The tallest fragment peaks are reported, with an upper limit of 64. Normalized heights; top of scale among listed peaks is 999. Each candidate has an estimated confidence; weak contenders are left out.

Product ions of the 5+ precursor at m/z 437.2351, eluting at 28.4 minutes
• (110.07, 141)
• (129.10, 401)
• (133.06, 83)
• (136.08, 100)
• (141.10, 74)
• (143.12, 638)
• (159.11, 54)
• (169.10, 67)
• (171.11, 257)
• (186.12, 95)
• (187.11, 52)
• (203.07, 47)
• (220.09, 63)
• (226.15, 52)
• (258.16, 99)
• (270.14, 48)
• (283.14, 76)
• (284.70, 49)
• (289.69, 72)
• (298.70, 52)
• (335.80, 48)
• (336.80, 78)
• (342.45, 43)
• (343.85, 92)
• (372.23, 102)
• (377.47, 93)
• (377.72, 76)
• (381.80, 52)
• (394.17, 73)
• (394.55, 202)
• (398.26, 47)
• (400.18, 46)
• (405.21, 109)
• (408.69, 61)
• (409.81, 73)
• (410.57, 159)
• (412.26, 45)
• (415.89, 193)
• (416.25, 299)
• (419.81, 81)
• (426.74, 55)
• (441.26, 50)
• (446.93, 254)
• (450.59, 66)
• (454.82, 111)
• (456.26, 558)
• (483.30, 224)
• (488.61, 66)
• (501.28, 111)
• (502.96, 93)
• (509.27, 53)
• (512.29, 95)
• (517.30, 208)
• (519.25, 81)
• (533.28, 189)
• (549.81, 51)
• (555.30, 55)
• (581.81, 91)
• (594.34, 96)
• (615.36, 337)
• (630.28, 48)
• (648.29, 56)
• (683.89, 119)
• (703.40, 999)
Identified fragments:
m/z 133.06: y1
m/z 220.09: y2
m/z 405.21: y4
m/z 519.25: y5
m/z 648.29: y6
m/z 408.69: y8^2
m/z 258.16: b2
m/z 483.30: b4
m/z 298.70: b5^2
m/z 412.26: b7^2
m/z 615.36: b10^2
m/z 410.57: b10^3
m/z 683.89: b11^2
m/z 456.26: b11^3
m/z 488.61: b12^3
m/z 512.29: b13^3
m/z 555.30: b14^3
m/z 203.07: y2-17
m/z 630.28: y6-18
m/z 400.18: y8-17^2
m/z 289.69: b5-18^2
m/z 110.07: imm H
m/z 136.08: imm Y
Suggested sequence: RTPKIQVYSRHPAENGKSN, probability 99%
Modified residues: none | Elemental formula: C93H152N32O29 | Precursor mass error: -0.5 ppm | Share of listed intensity explained: 32% | Cleavages seen: 12 of 18 | Residues whose order the peaks leave open: R1-T2, P3-K4, Q6-V7, Y8-R10, G16-K17

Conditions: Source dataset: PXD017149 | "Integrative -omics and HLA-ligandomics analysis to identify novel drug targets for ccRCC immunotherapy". The sample under study is from Homo sapiens. HLA class I (W6/32) and class II (Tü39, L243) peptide complexes immunoaffinity purified from tissue; peptides analysed by reversed-phase nanoLC-MS/MS on LTQ Orbitrap, five technical replicates per sample; Proteome Discoverer search, unspecific cleavage, 5% FDR. The sample: material: tumor tissue; clinical group: clear cell renal cell carcinoma; extract: HLA class II peptides (Tü39 and L243 immunoprecipitation). The analysis was done without digesting the sample with a protease. The fragmentation method was HCD, and the measurements were made on LTQ Orbitrap.